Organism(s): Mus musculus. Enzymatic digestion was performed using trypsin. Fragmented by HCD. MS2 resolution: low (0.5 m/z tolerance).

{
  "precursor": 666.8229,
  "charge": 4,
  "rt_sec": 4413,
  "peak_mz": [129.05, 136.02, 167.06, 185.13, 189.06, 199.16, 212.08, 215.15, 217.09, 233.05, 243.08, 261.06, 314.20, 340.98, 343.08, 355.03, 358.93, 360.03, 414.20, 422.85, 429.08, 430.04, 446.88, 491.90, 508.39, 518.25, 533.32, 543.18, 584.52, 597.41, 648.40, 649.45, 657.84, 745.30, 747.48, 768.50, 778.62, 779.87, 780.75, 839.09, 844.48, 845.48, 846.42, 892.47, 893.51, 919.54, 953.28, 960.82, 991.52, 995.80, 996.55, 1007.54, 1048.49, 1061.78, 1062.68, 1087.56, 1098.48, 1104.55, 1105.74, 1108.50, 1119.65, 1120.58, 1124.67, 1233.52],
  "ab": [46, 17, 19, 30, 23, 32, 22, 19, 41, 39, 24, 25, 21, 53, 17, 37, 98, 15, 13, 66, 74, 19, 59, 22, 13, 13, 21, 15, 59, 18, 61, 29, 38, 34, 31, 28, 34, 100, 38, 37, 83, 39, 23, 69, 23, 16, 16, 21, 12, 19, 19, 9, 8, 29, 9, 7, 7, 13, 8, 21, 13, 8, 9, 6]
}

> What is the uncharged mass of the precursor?
Computed: 2663.262 Da. Method: (m/z − 1.00728) × 4.

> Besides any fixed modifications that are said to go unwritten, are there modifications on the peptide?
No.

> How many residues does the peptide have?
It has 22 residues.

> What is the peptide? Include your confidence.
EMAPNMAEWDQKELFPVDVMRK
Confidence: 99%

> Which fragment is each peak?
533.32: y4, 648.40: y5, 747.48: y6, 844.48: y7, 422.85: y7++, 991.52: y8, 1104.55: y9, 1233.52: y10, 960.82: y15++, 1061.78: y17++, 778.62: y19+++, 261.06: b2, 429.08: b4, 215.15: b4++, 543.18: b5, 745.30: b7, 129.05: y1-H2O, 1087.56: y9-NH3, 243.08: b2-H2O, 314.20: b3-H2O, 233.05: a2, 430.04: b4 isotope, 649.45: y5 isotope, 845.48: y7 isotope, 1105.74: y9 isotope